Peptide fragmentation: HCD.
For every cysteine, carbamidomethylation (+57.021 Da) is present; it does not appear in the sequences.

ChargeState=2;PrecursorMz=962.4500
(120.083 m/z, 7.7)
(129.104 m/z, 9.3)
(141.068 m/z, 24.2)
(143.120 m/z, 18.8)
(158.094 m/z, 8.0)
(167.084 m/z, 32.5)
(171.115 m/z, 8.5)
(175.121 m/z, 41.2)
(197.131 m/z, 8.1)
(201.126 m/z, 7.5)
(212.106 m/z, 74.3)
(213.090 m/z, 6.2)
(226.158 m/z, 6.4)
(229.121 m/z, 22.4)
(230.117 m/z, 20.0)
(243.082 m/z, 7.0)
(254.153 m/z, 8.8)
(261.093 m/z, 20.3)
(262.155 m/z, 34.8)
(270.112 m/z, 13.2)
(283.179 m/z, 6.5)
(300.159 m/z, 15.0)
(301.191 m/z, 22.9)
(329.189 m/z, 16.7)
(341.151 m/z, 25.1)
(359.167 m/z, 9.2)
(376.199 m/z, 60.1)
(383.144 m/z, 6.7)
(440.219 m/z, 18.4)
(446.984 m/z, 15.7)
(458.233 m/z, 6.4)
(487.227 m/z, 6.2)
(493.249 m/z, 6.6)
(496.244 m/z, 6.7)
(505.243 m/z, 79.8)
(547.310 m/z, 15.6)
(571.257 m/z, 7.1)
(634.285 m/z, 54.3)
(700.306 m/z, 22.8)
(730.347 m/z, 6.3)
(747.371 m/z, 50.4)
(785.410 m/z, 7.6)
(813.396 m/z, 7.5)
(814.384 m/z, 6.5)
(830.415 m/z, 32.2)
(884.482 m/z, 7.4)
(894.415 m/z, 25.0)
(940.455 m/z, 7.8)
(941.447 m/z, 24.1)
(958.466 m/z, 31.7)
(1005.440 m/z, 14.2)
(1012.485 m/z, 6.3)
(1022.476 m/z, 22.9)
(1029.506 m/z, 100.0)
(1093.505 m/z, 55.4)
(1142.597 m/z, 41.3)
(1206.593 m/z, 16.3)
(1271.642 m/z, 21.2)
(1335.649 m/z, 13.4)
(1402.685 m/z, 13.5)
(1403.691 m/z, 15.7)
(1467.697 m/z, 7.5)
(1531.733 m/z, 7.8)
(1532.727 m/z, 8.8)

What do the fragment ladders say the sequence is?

The 2+ precursor ion, m/z 962.4500, has neutral mass 1922.885 Da.

y series, C-terminal residue first, counted from water plus a proton (19.018):
y1 175.121: +156.103 = R
y2 262.155: +87.034 = S
y3 376.199: +114.044 = N
y4 505.243: +129.044 = E
y5 634.285: +129.042 = E
y6 747.371: +113.086 = L/I
y7 894.415: +147.044 = M(+15.99)
y8 1022.476: +128.061 = Q
y9 1093.505: +71.029 = A
y10 1206.593: +113.088 = L/I
y11 1335.649: +129.056 = E
What is left from the last y ion to MH+: 588.24 = residues left unassigned

b ladder, read from the N-terminal end, beginning with a proton (1.007):
b? 230.117: +229.110 = a mass that would fit Q + T
b? 329.189: +99.072 = V
b? 458.233: +129.044 = E

Across the two ladders, b 458.233 to the complement of y 1335.649: 131.02 = M

Putting the steps together: [229.110 Da]VEMELAQM(+15.99)LEENSR. This is not a full sequence. L = Leu or Ile.

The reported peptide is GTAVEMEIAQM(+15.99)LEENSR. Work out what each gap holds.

229.110: GTA, 229.106 by calculation
Its calculated mass is 1922.871 Da, and the precursor gives 1922.885.

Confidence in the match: 99%
Fragment assignments:
* 175.121 = y1
* 262.155 = y2
* 376.199 = y3
* 505.243 = y4
* 634.285 = y5
* 747.371 = y6
* 894.415 = y7
* 1022.476 = y8
* 1093.505 = y9
* 1206.593 = y10
* 1335.649 = y11
* 230.117 = b3
* 329.189 = b4
* 458.233 = b5
* 158.094 = y1-NH3
* 359.167 = y3-NH3
* 487.227 = y4-H2O
* 730.347 = y6-NH3
* 830.415 = y7-CH4SO
* 958.466 = y8-CH4SO
* 1005.440 = y8-NH3
* 1029.506 = y9-CH4SO
* 1142.597 = y10-CH4SO
* 1271.642 = y11-CH4SO
* 1402.685 = y12-CH4SO
* 1531.733 = y13-CH4SO
* 141.068 = b2-H2O
* 212.106 = b3-H2O
* 440.219 = b5-H2O
* 571.257 = b6-H2O
* 700.306 = b7-H2O
* 813.396 = b8-H2O
* 1012.485 = b10-H2O
* 301.191 = a4
* 143.120 = internal-AV-CO
* 171.115 = internal-AV
* 201.126 = internal-VE-CO
* 229.121 = internal-VE
* 243.082 = internal-EM-H2O
* 261.093 = internal-EM
* 300.159 = internal-AVE
* 1403.691 = y12-CH4SO iso1
* 1532.727 = y13-CH4SO iso1